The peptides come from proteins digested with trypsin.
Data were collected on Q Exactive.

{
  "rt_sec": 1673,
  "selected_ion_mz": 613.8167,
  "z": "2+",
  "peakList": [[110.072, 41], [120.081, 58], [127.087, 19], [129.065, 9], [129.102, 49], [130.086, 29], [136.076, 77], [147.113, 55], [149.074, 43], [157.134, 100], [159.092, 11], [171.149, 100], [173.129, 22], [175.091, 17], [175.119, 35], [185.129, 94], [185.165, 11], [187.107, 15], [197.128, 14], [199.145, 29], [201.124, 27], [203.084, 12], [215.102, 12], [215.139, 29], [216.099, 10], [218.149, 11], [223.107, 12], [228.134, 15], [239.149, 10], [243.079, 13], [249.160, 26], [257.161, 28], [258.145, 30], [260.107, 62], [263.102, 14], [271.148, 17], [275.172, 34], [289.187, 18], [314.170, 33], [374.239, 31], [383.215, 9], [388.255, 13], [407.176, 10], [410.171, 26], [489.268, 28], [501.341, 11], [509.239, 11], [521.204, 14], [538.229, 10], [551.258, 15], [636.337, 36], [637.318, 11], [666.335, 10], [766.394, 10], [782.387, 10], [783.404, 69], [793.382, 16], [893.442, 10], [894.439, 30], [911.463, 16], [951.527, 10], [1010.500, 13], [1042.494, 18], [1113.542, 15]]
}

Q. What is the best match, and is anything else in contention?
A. LAMQFFDVQK, 99%

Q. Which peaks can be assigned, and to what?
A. y1 at 147.113, y2 at 275.172, y3 at 374.239, y4 at 489.268, y5 at 636.337, y6 at 783.404, y7 at 911.463, y8 at 1042.494, y9 at 1113.542, b2 at 185.129, y1-H2O at 129.102, y1-NH3 at 130.086, y2-H2O at 257.161, y2-NH3 at 258.145, y7-NH3 at 894.439, a2 at 157.134, internal-MQF at 407.176, internal-FFD at 410.171, internal-FFDV at 509.239, internal-QFFD at 538.229, immonium F at 120.081

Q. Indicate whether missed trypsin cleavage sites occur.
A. There are none.

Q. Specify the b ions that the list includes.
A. b2.

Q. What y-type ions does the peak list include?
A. y1, y2, y3, y4, y5, y6, y7, y8 and y9.

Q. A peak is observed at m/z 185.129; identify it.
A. m/z 185.129 is labelled b2, which refers to the first 2 residues (LA), charge 1+.